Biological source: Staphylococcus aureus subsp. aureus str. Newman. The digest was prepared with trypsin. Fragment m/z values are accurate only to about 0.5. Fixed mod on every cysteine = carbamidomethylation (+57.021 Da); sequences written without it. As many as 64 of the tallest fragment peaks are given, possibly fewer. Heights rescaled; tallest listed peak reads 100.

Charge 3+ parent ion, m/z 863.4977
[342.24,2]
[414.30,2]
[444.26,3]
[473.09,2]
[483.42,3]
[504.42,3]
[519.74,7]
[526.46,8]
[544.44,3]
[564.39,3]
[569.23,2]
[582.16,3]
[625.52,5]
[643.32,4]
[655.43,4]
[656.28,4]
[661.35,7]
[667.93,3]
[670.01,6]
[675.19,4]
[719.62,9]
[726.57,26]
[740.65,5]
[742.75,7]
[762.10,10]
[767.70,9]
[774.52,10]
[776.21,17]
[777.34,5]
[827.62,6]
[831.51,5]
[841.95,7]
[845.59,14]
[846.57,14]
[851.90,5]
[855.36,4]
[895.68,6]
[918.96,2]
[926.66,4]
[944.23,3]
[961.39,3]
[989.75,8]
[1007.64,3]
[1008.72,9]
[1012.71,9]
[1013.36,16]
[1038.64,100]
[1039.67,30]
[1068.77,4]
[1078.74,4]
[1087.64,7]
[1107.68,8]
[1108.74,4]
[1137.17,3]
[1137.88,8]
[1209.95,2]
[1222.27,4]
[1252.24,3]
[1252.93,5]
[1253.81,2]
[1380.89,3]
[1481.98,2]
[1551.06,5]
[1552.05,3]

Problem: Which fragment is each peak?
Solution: 544.44 (y6); 742.75 (y8); 1038.64 (y12); 1252.93 (y14); 1380.89 (y15); 1481.98 (y16); 342.24 (b4); 895.68 (b11); 1008.72 (b12); 1107.68 (b13); 726.57 (b16(2+)); 1551.06 (b17); 776.21 (b17(2+)); 1137.88 (y13 or b26(2+)); 1039.67 (y12 13C); 1108.74 (b13 13C); 1253.81 (y14 13C); 1552.05 (b17 13C)

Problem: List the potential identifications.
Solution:
* VGKGAIVAAGAIVTQDVPAGAVVAGTPAK, 99%

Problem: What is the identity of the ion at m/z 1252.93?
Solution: Identity of m/z 1252.93: y14 - the last 14 residues (DVPAGAVVAGTPAK), charge 1+.

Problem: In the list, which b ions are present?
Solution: b4, b11, b12, b13, b16 and b17.